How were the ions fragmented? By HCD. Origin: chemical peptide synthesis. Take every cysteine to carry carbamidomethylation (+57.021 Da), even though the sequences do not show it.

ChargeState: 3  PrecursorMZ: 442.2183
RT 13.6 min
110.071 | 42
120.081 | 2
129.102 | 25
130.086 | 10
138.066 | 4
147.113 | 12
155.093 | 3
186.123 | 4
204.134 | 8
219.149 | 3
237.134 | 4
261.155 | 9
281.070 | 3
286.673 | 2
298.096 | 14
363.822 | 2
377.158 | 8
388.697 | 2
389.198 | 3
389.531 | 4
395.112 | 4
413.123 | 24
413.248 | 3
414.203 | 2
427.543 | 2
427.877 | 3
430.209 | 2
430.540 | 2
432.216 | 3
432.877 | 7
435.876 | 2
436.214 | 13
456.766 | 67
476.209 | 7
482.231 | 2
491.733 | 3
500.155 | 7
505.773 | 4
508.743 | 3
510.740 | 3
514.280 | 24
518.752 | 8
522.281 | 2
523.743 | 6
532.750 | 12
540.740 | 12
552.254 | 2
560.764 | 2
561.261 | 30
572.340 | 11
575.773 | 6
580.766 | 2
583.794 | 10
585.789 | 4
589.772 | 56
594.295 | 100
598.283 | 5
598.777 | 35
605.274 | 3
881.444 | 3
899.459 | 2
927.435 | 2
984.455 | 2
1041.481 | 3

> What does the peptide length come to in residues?
12 amino acid residues.

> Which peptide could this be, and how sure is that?
HCDSPRPTIGGK
Confidence: confident, 99%

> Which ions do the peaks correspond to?
110.071: imm H
129.102: y_1-18
130.086: y_1-17
147.113: y_1
186.123: y_2-18
204.134: y_2
261.155: y_3
286.673: y_6^2
298.096: b_2
377.158: b_6^2
395.112: b_3-18
413.123: b_3
413.248: y_8^2
436.214: precursor-18^3
456.766: y_9^2
476.209: b_8^2
500.155: b_4
514.280: y_10^2
523.743: b_9-18^2
532.750: b_9^2
552.254: b_10-18^2
561.261: b_10^2
572.340: y_6
580.766: b_11-18^2
589.772: b_11^2
594.295: y_11^2

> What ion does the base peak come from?
m/z 594.295 is identified as y_11^2, representing the last 11 residues (CDSPRPTIGGK), charge 2+.

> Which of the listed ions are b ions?
b2, b3, b4, b6, b8, b9, b10 and b11.

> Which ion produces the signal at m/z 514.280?
At m/z 514.280 the ion is y_10^2, which denotes the last 10 residues (DSPRPTIGGK), charge 2+.